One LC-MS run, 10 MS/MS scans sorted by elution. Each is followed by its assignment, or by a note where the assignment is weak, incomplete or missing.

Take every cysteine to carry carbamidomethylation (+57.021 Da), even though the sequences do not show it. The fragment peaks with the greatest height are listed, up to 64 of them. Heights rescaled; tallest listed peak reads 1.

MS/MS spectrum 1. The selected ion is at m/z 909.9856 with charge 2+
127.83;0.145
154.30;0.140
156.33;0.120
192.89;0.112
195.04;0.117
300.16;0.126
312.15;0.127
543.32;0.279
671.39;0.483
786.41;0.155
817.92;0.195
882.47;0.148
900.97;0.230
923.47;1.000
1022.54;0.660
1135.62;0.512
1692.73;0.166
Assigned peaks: {"y(5)": 543.32, "y(6) +Q": 671.39, "y(7) +D": 786.41, "y(8) +H": 923.47, "y(9) +V": 1022.54, "y(10) +I": 1135.62, "p-NH3++": 900.97}
First choice: LAGNQQAIVHDQPGITR selected as M+1
Estimated probability: 90%

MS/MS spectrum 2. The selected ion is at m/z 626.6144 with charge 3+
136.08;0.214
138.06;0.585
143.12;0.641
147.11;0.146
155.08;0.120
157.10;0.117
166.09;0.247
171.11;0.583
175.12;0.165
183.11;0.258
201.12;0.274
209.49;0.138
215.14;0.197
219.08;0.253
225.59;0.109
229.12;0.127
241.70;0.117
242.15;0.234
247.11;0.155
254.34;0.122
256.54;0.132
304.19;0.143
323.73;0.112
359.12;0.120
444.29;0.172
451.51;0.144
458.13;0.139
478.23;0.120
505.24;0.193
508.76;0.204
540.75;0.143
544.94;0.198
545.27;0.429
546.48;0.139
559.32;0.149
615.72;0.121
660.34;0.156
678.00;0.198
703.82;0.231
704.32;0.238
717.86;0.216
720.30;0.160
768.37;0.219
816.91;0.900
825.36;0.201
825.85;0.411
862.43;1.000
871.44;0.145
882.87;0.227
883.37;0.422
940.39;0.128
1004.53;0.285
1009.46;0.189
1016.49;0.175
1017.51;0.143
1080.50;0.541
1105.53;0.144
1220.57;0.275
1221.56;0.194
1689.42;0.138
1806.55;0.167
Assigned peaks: {"y(1) +K": 147.11, "y(7)": 871.44, "y(9) +AY": 1105.53, "y(10) +D": 1220.57, "y(12)++ +DA": 703.82, "y(14)++ +DQ": 825.36, "y(15)++ +N(+0.98)": 882.87, "b(2) +LN(+0.98)": 229.12, "a(2)": 201.12, "Y immonium": 136.08, "y(12)++ M+1": 704.32, "y(15)++ M+1": 883.37}
First choice: LN(+0.98)DQDADAYYNRGYAK
Estimated probability: 70%

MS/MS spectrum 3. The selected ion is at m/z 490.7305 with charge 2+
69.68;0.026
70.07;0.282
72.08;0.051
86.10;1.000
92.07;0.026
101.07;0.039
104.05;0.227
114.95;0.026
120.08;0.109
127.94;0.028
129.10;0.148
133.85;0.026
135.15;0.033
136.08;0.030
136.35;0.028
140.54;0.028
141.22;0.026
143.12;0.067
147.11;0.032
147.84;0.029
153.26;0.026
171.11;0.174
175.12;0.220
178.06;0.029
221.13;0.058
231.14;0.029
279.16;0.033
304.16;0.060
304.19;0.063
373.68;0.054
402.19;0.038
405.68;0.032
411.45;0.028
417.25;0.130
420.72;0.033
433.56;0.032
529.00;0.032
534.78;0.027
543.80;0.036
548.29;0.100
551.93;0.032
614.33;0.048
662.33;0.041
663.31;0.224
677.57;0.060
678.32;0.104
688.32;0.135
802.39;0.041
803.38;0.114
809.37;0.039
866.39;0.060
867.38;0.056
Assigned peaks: {"y(1) +R": 175.12, "y(2) +E": 304.16, "y(3) +I": 417.25, "y(4) +M": 548.29, "y(5) +N(+0.98)": 663.31, "y(6)++ +M(+15.99)": 405.68, "b(2) +LG": 171.11, "y(6)-CH4SO++": 373.68, "y(7)-CH4SO": 803.38, "a(2)": 143.12, "L/I immonium": 86.10, "M immonium": 104.05}
First choice: LGM(+15.99)N(+0.98)MIER
Estimated probability: 98%

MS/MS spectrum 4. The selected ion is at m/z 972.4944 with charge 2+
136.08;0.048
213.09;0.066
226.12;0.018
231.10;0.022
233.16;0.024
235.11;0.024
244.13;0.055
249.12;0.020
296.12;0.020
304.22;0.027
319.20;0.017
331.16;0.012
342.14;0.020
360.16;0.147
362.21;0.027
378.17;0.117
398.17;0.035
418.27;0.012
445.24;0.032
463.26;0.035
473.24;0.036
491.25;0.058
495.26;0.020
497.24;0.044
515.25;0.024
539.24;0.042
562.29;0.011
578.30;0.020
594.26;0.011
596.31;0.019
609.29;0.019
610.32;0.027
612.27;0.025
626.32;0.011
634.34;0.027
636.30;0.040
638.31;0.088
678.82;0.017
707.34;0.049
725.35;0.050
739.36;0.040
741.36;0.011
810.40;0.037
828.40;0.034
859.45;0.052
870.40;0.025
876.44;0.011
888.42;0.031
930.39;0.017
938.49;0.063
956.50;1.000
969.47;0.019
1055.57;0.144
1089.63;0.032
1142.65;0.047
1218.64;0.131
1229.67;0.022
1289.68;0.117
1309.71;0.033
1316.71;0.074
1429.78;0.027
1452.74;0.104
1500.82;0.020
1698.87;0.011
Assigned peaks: {"y(3) +TAK": 319.20, "y(4) +V": 418.27, "y(6) +SE": 634.34, "y(8) +PQ": 859.45, "y(9) +P": 956.50, "y(10) +V": 1055.57, "y(11) +Y": 1218.64, "y(12) +A": 1289.68, "y(13) +Y": 1452.74, "b(2) +ET": 231.10, "b(3) +F": 378.17, "b(4) +I": 491.25, "b(6) +YA": 725.35, "b(7) +Y": 888.42, "y(9)-H2O": 938.49, "b(2)-H2O": 213.09, "b(3)-H2O": 360.16, "b(4)-H2O": 473.24, "b(5)-H2O": 636.30, "b(6)-H2O": 707.34, "b(7)-H2O": 870.40, "b(8)-H2O": 969.47, "a(4)": 463.26, "internal-PQ": 226.12, "internal-YA": 235.11, "internal-TF": 249.12, "internal-TFI": 362.21, "internal-YAY": 398.17, "internal-FIYA": 495.26, "internal-YAYV": 497.24, "internal-PPQSE": 539.24, "internal-PPQSEV": 638.31, "Y immonium": 136.08}
First choice: ETFIYAYVPPQSEVTAK selected as M+1
Estimated probability: 99%

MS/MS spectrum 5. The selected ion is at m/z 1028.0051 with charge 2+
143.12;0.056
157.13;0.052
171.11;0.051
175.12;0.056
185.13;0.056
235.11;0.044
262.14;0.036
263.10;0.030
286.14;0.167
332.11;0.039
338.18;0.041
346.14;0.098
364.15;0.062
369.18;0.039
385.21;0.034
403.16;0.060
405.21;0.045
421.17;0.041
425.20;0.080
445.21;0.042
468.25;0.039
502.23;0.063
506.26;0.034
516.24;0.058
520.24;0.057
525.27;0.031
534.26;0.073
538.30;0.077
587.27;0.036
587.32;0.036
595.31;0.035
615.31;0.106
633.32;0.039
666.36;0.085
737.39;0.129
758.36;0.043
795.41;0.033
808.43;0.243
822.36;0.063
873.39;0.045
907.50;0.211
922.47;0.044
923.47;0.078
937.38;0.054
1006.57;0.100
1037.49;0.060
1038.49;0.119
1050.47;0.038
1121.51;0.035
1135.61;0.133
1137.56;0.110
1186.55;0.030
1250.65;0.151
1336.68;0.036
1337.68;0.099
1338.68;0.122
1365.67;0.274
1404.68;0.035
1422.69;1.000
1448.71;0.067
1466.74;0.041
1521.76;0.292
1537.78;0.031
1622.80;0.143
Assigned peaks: {"y(1) +R": 175.12, "y(2) +Y": 338.18, "y(4) +SL": 538.30, "y(5) +Q": 666.36, "y(6) +A": 737.39, "y(7) +A": 808.43, "y(8) +V": 907.50, "y(9) +V": 1006.57, "y(10) +E": 1135.61, "y(12) +N(+0.98)D": 1365.67, "y(13) +G": 1422.69, "y(14) +V": 1521.76, "y(15) +T": 1622.80, "b(2) +GI": 171.11, "b(3) +D": 286.14, "b(5) +FT": 534.26, "b(6) +V": 633.32, "y(13)-H2O": 1404.68, "b(5)-H2O": 516.24, "b(6)-H2O": 615.31, "a(2)": 143.12, "a(5)": 506.26, "internal-DF-CO": 235.11, "internal-DF": 263.10, "internal-DFT-H2O": 346.14, "internal-DFT": 364.15, "internal-FTVG": 405.21}
First choice: GIDFTVGN(+0.98)DEVVAAQSLYR
Estimated probability: 99%

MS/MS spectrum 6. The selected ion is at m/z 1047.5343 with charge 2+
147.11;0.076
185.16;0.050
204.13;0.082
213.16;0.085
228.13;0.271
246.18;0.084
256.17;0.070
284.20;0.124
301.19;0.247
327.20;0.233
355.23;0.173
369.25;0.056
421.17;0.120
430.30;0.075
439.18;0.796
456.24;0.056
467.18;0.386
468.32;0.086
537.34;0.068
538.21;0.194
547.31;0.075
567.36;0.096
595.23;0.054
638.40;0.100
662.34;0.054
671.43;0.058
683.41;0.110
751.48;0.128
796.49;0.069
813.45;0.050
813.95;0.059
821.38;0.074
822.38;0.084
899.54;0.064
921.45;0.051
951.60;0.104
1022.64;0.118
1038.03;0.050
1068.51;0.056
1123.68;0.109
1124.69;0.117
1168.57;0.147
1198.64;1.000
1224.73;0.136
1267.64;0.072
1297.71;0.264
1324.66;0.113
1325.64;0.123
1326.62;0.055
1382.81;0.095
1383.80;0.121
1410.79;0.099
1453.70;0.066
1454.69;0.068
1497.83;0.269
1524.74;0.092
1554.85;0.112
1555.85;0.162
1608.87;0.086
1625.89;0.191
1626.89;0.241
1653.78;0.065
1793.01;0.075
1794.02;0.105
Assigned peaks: {"y(1) +K": 147.11, "y(2) +G": 204.13, "y(5) +TEI": 547.31, "y(7) +CN": 821.38, "y(10) +TFV": 1168.57, "y(11) +V": 1267.64, "y(12) +G": 1324.66, "y(13) +E": 1453.70, "y(14) +A": 1524.74, "y(15) +E": 1653.78, "b(2) +LN": 228.13, "b(3) +V": 327.20, "p-H2O++": 1038.03, "y(7) M+1": 822.38, "y(13) M+1": 1454.69}
First choice: LNVLEAEGVTFVCNTEIGK selected as M+1
Estimated probability: 99%

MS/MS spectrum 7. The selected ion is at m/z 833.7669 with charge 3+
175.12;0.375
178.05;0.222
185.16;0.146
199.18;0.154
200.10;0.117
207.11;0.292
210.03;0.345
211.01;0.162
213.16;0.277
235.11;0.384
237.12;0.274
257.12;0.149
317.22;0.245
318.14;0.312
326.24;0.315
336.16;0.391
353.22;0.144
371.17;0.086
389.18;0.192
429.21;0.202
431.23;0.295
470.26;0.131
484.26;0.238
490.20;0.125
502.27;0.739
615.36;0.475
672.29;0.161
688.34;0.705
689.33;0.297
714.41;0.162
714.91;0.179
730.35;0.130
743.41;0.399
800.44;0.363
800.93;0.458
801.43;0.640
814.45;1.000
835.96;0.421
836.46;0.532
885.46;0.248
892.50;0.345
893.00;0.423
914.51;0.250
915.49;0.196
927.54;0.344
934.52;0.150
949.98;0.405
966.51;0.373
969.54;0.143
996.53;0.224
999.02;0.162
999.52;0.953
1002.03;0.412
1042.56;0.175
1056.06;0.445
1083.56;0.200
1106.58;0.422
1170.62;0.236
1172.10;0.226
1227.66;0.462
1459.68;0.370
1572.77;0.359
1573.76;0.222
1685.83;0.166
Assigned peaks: {"y(1) +R": 175.12, "y(3) +QQ": 431.23, "y(5) +LA": 615.36, "y(6) +Q": 743.41, "y(7) +A": 814.45, "y(8) +I": 927.54, "y(15)++": 885.46, "y(16)++ +E": 949.98, "y(18)++ +LV": 1056.06, "y(19)++ +T": 1106.58, "y(20)++ +M": 1172.10, "b(4)": 389.18, "b(5) +L": 502.27, "b(13)": 1459.68, "b(13)++": 730.35, "b(14) +L": 1572.77, "b(15) +I": 1685.83, "b(18)++ +AQL": 999.52, "b(4)-H2O": 371.17, "b(5)-H2O": 484.26}
First choice: GVMTLVEEAREN(+0.98)ELIAQLAQQR
Estimated probability: 90%

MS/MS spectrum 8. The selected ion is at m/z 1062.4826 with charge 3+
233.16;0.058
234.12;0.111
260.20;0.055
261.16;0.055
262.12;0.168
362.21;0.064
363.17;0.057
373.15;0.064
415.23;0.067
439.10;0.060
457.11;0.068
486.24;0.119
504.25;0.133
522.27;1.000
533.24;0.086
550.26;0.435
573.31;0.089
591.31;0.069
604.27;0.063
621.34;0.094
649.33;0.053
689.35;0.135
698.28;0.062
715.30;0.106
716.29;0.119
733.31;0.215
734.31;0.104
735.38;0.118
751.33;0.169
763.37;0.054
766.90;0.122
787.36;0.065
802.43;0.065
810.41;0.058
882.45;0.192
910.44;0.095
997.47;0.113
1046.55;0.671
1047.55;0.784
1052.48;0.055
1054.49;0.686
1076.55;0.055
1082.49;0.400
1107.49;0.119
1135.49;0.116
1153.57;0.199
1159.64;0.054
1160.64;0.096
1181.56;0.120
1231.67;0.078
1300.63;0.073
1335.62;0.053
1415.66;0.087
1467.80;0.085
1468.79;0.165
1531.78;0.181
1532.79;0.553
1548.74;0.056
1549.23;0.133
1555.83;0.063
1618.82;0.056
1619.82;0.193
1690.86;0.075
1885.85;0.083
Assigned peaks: no assignments
First choice: no peptide assigned

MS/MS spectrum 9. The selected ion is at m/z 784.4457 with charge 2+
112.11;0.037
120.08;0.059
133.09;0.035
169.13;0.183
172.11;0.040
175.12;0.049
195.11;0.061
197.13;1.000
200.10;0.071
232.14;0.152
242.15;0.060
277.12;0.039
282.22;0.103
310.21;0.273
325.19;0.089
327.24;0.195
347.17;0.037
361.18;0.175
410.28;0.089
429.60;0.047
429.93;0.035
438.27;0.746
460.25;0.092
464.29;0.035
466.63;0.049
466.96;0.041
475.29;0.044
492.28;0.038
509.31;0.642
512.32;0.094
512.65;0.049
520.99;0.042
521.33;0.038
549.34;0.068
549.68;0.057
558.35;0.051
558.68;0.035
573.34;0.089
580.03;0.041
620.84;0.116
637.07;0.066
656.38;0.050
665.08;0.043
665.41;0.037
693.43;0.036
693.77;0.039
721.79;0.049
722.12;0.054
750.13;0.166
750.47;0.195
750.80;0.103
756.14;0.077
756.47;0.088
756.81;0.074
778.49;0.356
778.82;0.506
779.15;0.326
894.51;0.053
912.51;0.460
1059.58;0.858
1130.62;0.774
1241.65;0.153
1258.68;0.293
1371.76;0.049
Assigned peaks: {"y(1) +R": 175.12, "y(2) +G": 232.14, "y(3) +E": 361.18, "y(4) +V": 460.25, "y(5) +L": 573.34, "y(8) +EPI": 912.51, "y(9) +F": 1059.58, "y(10) +A": 1130.62, "y(11) +Q": 1258.68, "y(12) +I": 1371.76, "b(2) +(+26.02)-LG": 197.13, "b(3) +I": 310.21, "b(4) +Q": 438.27, "b(5) +A": 509.31, "b(6) +F": 656.38, "y(8)-H2O": 894.51, "y(11)-NH3": 1241.65, "y(11)-H2O++": 620.84, "b(5)-NH3": 492.28, "a(1)": 112.11, "a(2)": 169.13, "a(3)": 282.22, "a(4)": 410.28, "internal-QA-CO": 172.11, "internal-QA": 200.10, "internal-IQ": 242.15, "internal-FE": 277.12, "internal-QAF": 347.17, "F immonium": 120.08}
First choice: (+26.02)-LGIQAFEPILVEGR
Estimated probability: 90%

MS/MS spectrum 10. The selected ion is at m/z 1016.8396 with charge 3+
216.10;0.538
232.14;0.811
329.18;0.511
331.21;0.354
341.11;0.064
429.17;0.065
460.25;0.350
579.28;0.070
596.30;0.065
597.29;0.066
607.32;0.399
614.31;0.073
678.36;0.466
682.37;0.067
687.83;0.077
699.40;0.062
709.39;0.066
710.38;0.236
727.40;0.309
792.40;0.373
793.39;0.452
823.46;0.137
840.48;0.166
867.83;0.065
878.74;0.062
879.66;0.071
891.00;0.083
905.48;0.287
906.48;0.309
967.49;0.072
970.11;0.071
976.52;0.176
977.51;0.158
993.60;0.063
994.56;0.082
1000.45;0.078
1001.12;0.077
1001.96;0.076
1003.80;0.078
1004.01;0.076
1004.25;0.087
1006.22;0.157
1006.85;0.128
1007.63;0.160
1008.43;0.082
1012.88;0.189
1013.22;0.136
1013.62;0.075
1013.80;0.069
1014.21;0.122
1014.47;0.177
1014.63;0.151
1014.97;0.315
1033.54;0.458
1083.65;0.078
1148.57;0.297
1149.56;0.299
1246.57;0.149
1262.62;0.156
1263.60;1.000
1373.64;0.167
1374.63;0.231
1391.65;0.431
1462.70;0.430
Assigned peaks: {"y(2) +GR": 232.14, "y(3) +V": 331.21, "y(4) +E": 460.25, "y(5) +F": 607.32, "y(6) +A": 678.36, "y(7) +N": 792.40, "y(8) +L": 905.48, "y(9) +A": 976.52, "y(10) +G": 1033.54, "y(11) +N(+0.98)": 1148.57, "y(12) +N(+0.98)": 1263.60, "y(13) +Q": 1391.65, "y(14) +A": 1462.70, "b(2) +TN": 216.10, "b(3) +L": 329.18, "b(6) +LDG": 614.31, "b(7) +L": 727.40, "b(8) +I": 840.48, "y(12)-NH3": 1246.57, "y(13)-H2O": 1373.64, "y(13)-NH3": 1374.63, "b(6)-H2O": 596.30, "b(6)-NH3": 597.29, "b(7)-H2O": 709.39, "b(7)-NH3": 710.38, "b(8)-NH3": 823.46, "b(10)-H2O": 994.56, "a(7)": 699.40, "y(8) M+1": 906.48, "y(11) M+1": 1149.56}
First choice: TNLLDGLITAFANNQAQN(+0.98)N(+0.98)GALNAFEVGR
Estimated probability: 95%

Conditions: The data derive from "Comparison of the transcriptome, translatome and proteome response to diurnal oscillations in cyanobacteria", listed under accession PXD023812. Derived from Synechocystis sp. PCC 6803 substr. GT-I. Conditions of this sample: strain: PCC 6803 substrain GT-I; material: cells; medium: BG-11; setting: turbidostat photobioreactor, artificial day-night light regime, 7% CO2. The sample was digested using trypsin. How were the spectra acquired? On Q Exactive HF, using HCD.